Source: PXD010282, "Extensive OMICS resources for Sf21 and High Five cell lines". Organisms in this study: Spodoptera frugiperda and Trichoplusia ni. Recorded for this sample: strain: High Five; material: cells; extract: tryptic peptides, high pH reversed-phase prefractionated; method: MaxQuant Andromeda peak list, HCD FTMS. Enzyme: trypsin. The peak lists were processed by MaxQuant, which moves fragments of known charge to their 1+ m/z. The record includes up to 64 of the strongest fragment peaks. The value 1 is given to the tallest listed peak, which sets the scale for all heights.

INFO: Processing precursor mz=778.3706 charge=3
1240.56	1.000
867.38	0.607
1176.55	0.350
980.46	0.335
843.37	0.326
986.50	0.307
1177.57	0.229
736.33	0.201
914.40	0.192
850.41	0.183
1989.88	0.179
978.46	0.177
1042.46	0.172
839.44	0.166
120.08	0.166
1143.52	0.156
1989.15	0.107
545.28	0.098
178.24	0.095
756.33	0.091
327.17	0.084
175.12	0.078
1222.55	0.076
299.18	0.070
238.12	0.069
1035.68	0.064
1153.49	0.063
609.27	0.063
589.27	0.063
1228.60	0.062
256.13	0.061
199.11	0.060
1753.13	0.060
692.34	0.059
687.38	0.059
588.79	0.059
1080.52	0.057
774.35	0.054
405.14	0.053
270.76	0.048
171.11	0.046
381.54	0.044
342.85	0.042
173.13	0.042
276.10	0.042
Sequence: LAM[+15.9949]QEFMILPTGAASFSEAM[+15.9949]R [very high]
Formula: C101H161N25O32S3
Observed mass: 2332.090 Da
Residues the ladder does not order: L1-E5, G12-A13, S17-M20
Identified fragments:
175.12 y1
609.27 y5
756.33 y6
843.37 y7
914.40 y8
1042.46 y10
1143.52 y11
1240.56 y12
589.27 b5
736.33 b6
867.38 b7
980.46 b8
692.34 y6-64
850.41 y8-64
978.46 y10-64
1222.55 y12-18
171.11 int. PT-28
199.11 int. PT
238.12 int. PTG-18
256.13 int. PTG
276.10 int. M[+15.9949]Q
327.17 int. PTGA
120.08 imm. F